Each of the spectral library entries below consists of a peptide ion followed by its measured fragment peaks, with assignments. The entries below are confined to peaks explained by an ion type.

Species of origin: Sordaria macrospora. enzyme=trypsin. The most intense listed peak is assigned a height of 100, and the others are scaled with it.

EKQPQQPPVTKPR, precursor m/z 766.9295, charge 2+
240.135[18] (b2-H2O)
258.145[6] (b2)
272.170[6] (y2)
354.177[11] (internal-QPQ)
368.192[7] (b3-H2O)
386.203[32] (b3)
574.333[8] (y10 2+)
629.353[8] (y11-H2O 2+)
697.436[6] (y6)
721.357[4] (b6-H2O)
739.368[5] (b6)
757.933[7] (prec-H2O 2+)
794.485[67] (y7)
922.539[13] (y8)
1147.654[100] (y10)
Chance of being right: 0.99

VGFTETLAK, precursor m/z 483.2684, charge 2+
84.081[9] (immonium K-NH3)
120.081[100] (immonium F)
129.102[30] (a2)
147.113[17] (y1)
157.097[35] (b2)
200.139[24] (y2-H2O)
201.122[12] (y2-NH3)
218.150[16] (y2)
331.233[11] (y3)
432.279[19] (y4)
561.323[28] (y5)
662.373[52] (y6)
809.439[26] (y7)
866.458[63] (y8)
Chance of being right: 0.99

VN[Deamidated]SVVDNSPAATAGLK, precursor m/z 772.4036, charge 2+
129.103[6] (y1-H2O)
130.086[4] (y1-NH3)
147.113[7] (y1)
171.149[8] (internal-VV-CO)
187.107[4] (a2)
199.144[7] (internal-VV)
203.067[5] (internal-N[Deamidated]S)
215.103[8] (b2)
256.129[5] (internal-SPA)
284.124[39] (b3-H2O)
302.135[35] (b3)
317.218[9] (y3)
373.209[20] (a4)
383.193[21] (b4-H2O)
388.256[11] (y4)
401.204[25] (b4)
472.277[9] (y5-NH3)
489.303[14] (y5)
500.270[5] (b5)
560.342[8] (y6)
615.296[7] (b6)
631.379[4] (y7)
728.431[63] (y8)
815.463[34] (y9)
912.484[4] (y10-NH3)
929.505[37] (y10)
1044.532[100] (y11)
1125.590[4] (y12-H2O)
1126.570[8] (y12-NH3)
1143.598[81] (y12)
1242.667[12] (y13)
Chance of being right: 0.95

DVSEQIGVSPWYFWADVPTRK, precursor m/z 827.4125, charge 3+
187.107[92] (a2)
189.087[16] (internal-SE-CO)
199.071[10] (internal-SE-H2O)
215.102[48] (b2)
217.082[45] (internal-SE)
240.097[9] (internal-EQ-H2O)
244.129[10] (internal-GVS)
258.109[9] (internal-EQ)
302.134[18] (b3)
327.130[12] (internal-SEQ-H2O)
345.140[49] (internal-SEQ)
371.170[12] (internal-SPW)
413.164[19] (b4-H2O)
431.176[12] (b4)
447.203[18] (internal-PWY)
501.313[88] (y4)
534.232[11] (internal-SPWY)
559.233[15] (b5)
600.382[80] (y5)
672.320[9] (b6)
715.410[35] (y6)
786.446[61] (y7)
972.526[96] (y8)
1119.597[100] (y9)
1282.659[59] (y10)
1468.736[23] (y11)
1565.796[100] (y12)
1652.830[68] (y13)
1808.907[46] (y15)
1921.992[37] (y16)
Chance of being right: 0.99

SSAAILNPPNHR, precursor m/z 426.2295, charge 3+
110.071[22] (immonium H)
147.076[24] (a2)
157.061[15] (b2-H2O)
157.133[13] (internal-AI-CO)
175.071[15] (b2)
175.119[23] (y1)
185.128[11] (internal-AI)
228.095[14] (b3-H2O)
228.134[6] (internal-LN)
246.108[6] (b3)
256.165[12] (internal-AAI)
310.666[36] (y5 2+)
523.274[26] (y4)
620.325[100] (y5)
734.369[35] (y6)
847.456[20] (y7)
Chance of being right: 0.99